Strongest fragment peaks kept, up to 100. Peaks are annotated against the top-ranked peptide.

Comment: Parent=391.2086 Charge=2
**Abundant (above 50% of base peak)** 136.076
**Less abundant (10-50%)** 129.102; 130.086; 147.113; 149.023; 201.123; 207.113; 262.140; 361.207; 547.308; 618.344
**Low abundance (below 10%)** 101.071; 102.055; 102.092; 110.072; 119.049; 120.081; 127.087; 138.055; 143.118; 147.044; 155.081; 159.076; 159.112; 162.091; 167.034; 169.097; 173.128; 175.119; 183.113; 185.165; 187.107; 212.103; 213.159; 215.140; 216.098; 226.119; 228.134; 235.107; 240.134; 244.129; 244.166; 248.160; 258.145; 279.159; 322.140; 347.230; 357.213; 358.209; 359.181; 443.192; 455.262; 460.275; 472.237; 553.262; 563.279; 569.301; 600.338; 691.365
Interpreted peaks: y1 = 147.113 | y2 = 262.140 | y3 = 361.207 | y4 = 460.275 | y5 = 547.308 | y6 = 618.344 | b2 = 235.107 | b3 = 322.140 | y1-H2O = 129.102 | y1-NH3 = 130.086 | y2-H2O = 244.129 | y6-H2O = 600.338 | a2 = 207.113 | int AS = 159.076 | int SV-CO = 159.112 | int SV-H2O = 169.097 | int SV = 187.107 | int ASV-H2O = 240.134 | int ASV = 258.145 | int ASVV = 357.213 | Y immonium = 136.076
ID: YASVVDK
Conf.: 0.99
Mods: none
Calculated monoisotopic mass: 780.4018 Da
Mass error: +1.1 ppm
Share of listed intensity explained: 69%
Bond coverage: 6 of 6
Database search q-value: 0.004
Protein's organism: Danio rerio

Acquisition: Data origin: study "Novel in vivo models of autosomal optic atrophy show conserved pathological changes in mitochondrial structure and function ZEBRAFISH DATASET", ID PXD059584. Taxon: Danio rerio. Sample conditions: material: larval heads. Protease for the digest: trypsin. These spectra were measured on Q Exactive. Fragment m/z values are singly charged equivalents where a charge could be assigned, and as recorded otherwise.